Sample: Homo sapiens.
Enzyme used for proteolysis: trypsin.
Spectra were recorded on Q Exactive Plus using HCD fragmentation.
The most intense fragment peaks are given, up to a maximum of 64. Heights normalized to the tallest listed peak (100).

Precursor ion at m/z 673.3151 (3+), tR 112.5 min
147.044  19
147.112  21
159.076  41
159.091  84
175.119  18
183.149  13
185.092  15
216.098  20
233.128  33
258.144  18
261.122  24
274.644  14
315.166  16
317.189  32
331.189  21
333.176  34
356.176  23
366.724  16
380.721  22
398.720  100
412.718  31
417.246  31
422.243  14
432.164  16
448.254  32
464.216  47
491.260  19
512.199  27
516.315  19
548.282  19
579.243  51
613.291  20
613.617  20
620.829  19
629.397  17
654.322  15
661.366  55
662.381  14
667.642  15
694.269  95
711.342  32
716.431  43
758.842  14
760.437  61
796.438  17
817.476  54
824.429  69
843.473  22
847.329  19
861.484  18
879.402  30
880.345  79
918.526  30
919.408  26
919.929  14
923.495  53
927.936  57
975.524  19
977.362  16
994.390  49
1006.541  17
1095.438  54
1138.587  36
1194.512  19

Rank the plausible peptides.
1. YPIEHGIITNWDDME[Carbamidomethyl]K (strong, 85%)
2. anything else (very weak, 15%)

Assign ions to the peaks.
y1	147.112
y2	333.176
y3	464.216
y4	579.243
y5	694.269
y6	880.345
y7	994.390
y8	1095.438
y14(2+)	879.402
y15(2+)	927.936
b2	261.122
b8	923.495
b10	1138.587
y2-H2O	315.166
y6-NH3(2+)	432.164
y7-NH3	977.362
b9-H2O	1006.541
b11-NH3(2+)	654.322
b12-H2O(2+)	711.342
a2	233.128
p-NH3(3+)	667.642
int(TN)	216.098
immonium W	159.091

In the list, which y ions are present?
y1, y2, y3, y4, y5, y6, y7, y8, y14 and y15.